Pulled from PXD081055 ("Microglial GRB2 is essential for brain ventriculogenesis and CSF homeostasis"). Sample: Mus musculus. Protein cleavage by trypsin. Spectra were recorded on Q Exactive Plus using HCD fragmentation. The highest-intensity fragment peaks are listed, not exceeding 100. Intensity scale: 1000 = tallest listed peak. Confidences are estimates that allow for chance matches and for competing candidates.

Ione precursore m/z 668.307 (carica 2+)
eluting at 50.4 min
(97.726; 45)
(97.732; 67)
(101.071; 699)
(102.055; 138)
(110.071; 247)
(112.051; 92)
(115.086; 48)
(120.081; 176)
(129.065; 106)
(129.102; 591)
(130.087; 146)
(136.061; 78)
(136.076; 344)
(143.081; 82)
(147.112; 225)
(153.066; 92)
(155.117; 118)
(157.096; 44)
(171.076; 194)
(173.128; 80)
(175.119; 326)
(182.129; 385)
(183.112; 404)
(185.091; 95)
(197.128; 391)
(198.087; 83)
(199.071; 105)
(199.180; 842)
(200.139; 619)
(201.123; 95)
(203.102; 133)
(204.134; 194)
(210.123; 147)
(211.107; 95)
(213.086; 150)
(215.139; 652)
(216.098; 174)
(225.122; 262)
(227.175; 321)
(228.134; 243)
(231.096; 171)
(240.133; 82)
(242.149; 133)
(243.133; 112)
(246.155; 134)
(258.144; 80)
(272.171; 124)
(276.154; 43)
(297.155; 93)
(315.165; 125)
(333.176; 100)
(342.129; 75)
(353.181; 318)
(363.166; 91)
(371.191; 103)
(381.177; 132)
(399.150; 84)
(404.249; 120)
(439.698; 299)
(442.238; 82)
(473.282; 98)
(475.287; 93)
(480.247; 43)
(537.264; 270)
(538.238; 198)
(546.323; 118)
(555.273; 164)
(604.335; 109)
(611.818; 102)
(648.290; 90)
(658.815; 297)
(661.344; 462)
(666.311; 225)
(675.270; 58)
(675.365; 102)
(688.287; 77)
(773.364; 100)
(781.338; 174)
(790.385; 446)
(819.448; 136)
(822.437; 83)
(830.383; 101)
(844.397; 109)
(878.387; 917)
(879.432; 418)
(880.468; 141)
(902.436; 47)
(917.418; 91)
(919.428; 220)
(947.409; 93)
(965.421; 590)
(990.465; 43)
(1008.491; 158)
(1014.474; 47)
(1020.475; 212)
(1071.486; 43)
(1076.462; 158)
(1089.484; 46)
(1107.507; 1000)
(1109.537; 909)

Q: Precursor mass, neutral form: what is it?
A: 1334.599 Da, found by subtracting 1.00728 from the m/z and multiplying the difference by 2.

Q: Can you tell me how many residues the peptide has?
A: Residues: 12.

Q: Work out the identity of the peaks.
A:
m/z 101.071: imm Q
m/z 102.055: a1
m/z 120.081: imm F
m/z 129.102: y1-H2O
m/z 130.087: y1-NH3
m/z 147.112: y1
m/z 204.134: y2
m/z 215.139: a2
m/z 225.122: b2-H2O
m/z 243.133: b2
m/z 315.165: y3-H2O
m/z 333.176: y3
m/z 342.129: int(PDE)
m/z 353.181: b3-H2O
m/z 371.191: b3
m/z 399.150: int(PDEG)
m/z 439.698: y8^2+
m/z 480.247: y4
m/z 537.264: y5
m/z 538.238: y10-H2O^2+
m/z 555.273: b5
m/z 648.290: y6-H2O
m/z 666.311: y6
m/z 781.338: y7
m/z 878.387: y8
m/z 947.409: y9-H2O
m/z 965.421: y9
m/z 1076.462: y10-NH3

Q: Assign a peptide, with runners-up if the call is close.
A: ELQSPDEGFEGK
How sure: high
Looks chimeric with: QVSTEEGMNLAR (2+), giving y1 175.119, b2 228.134, y2 246.155, y4 473.282, y6 661.344, y7 790.385, y8 919.428, y9 1020.475, b10 1089.484, y10 1107.507